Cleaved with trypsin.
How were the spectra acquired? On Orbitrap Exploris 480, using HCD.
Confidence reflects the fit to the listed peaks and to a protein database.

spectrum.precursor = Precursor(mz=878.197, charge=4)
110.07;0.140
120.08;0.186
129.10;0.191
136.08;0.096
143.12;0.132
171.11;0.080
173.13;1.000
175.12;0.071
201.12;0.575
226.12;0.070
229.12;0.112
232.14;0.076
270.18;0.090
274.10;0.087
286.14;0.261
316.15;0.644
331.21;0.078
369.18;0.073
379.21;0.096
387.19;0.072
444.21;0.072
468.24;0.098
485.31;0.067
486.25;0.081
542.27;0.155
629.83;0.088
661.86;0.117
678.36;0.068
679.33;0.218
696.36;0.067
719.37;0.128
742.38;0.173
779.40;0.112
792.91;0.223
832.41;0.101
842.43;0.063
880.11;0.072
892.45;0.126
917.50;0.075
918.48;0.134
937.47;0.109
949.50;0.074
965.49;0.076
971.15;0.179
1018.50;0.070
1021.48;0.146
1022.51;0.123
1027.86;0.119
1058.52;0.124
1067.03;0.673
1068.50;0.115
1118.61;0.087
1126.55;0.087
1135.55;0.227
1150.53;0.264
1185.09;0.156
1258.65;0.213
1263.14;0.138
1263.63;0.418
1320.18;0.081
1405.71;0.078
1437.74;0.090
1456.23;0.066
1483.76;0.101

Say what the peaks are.
ion	m/z
immonium H	110.07
immonium F	120.08
immonium Y	136.08
internal LG-CO	143.12
internal LG	171.11
a2	173.13
y1	175.12
b2	201.12
internal DL	229.12
y2	232.14
internal LGV	270.18
internal TGD	274.10
internal DLG	286.14
b3	316.15
y3	379.21
internal LTGD	387.19
b5-H2O	468.24
b5	486.25
y4	542.27
y5	679.33
y11^2	696.36
y14^2	832.41
y23^3	842.43
y24^3	880.11
y7	892.45
y26^3	937.47
y27^3	971.15
y18^2	1018.50
y8	1021.48
y29^3	1027.86
y19-NH3^2	1058.52
y19^2	1067.03
y20-H2O^2	1126.55
y20^2	1135.55
y9	1150.53
y21^2	1185.09
y23^2	1263.14
y10	1263.63
y26^2	1405.71
y27^2	1456.23

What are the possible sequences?
* TVDLGLTGDLGVVHPSLGDSANKLEENVHYFGR (0.99)

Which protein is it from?
Complex I assembly factor ACAD9, mitochondrial (Acad9, Q8JZN5), residues 482 to 514.

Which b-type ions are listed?
b2, b3 and b5.

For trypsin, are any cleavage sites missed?
1, on the C-terminal side of K23.

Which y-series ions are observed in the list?
y1, y2, y3, y4, y5, y7, y8, y9, y10, y11, y14, y18, y19, y20, y21, y23, y24, y26, y27 and y29.